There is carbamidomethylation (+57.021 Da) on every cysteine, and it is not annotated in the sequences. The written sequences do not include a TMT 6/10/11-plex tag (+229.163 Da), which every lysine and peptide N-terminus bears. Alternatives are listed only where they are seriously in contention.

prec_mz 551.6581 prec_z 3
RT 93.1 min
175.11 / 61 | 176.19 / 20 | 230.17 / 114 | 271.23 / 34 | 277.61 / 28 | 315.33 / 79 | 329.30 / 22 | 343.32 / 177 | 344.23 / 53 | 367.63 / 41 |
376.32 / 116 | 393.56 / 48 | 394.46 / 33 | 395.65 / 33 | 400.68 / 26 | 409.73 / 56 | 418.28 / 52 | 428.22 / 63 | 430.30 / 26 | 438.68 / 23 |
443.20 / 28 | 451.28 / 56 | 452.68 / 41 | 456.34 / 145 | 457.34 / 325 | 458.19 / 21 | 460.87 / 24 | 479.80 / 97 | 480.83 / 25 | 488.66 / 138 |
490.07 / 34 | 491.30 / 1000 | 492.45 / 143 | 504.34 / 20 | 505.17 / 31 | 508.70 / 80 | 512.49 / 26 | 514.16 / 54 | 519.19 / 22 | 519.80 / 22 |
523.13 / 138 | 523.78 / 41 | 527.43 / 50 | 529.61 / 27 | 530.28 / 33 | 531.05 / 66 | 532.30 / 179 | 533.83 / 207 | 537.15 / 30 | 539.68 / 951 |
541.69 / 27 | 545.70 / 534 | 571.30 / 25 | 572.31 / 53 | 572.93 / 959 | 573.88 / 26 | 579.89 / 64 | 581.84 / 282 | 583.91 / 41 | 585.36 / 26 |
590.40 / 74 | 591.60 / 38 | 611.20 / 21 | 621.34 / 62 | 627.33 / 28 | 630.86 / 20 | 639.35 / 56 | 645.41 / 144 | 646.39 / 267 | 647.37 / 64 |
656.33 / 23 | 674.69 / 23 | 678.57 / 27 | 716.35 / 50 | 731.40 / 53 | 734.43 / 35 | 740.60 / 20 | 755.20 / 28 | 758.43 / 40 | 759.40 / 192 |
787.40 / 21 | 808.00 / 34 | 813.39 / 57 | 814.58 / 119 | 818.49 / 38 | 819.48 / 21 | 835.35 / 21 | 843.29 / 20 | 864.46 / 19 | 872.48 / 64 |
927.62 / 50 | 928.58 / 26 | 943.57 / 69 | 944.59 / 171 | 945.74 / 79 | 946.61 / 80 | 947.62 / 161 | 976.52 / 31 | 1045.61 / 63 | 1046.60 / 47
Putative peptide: LLDLYESVDK
Assignment confidence: less likely
Runners-up: FLQLSTGSVDK, less likely
Measured neutral mass: 1651.952 Da
Annotation (top candidate): 343.32 is b1, 376.32 is y1, 456.34 is b2, 479.80 is b6-H2O²⁺, 488.66 is b6²⁺, 491.30 is y2, 492.45 is y2+i, 532.30 is b7²⁺, 545.70 is precursor-H2O³⁺, 571.30 is b3, 572.93 is b8-H2O²⁺, 581.84 is b8²⁺, 976.52 is b6

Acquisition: In terms of species, the sample is from Homo sapiens. The sample: fraction: 2. Protein digestion was performed with trypsin. Spectra were recorded on Orbitrap Fusion Lumos using CID fragmentation. Fragments were measured at unit resolution, so match them within 0.5 m/z.